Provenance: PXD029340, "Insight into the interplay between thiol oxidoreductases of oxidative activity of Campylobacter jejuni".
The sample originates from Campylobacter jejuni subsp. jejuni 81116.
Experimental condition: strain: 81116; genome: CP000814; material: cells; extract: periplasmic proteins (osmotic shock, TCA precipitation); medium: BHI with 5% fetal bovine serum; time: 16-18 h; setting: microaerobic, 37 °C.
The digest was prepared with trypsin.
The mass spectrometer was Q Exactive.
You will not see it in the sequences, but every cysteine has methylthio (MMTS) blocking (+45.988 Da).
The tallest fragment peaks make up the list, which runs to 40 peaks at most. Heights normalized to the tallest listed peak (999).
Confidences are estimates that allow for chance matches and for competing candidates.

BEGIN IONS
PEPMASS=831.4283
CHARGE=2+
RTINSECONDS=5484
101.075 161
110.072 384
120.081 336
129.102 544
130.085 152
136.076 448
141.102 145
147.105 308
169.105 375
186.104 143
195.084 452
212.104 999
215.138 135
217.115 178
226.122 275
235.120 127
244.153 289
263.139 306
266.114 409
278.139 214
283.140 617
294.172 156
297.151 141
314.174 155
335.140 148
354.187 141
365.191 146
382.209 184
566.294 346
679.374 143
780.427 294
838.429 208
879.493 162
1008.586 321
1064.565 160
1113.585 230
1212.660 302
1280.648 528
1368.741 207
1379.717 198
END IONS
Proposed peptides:
1) NPAVSENAVTISNAFK (prob. 99%)
PTMs: none | Elemental formula: C72H116N20O25 | Calculated mass: 1660.8420 Da | Residues whose order the peaks leave open: N1-P2, S5-E6, N7-A8, S12-K16
Fragment ions: 120.081 -> Imm-F | 129.102 -> y1-18 | 130.085 -> y1-17 | 212.104 -> b2 | 215.138 -> int. TI | 266.114 -> b3-17 | 283.140 -> b3 | 382.209 -> b4 | 566.294 -> y5 | 679.374 -> y6 | 780.427 -> y7 | 879.493 -> y8 | 1064.565 -> y10 | 1280.648 -> y12 | 1379.717 -> y13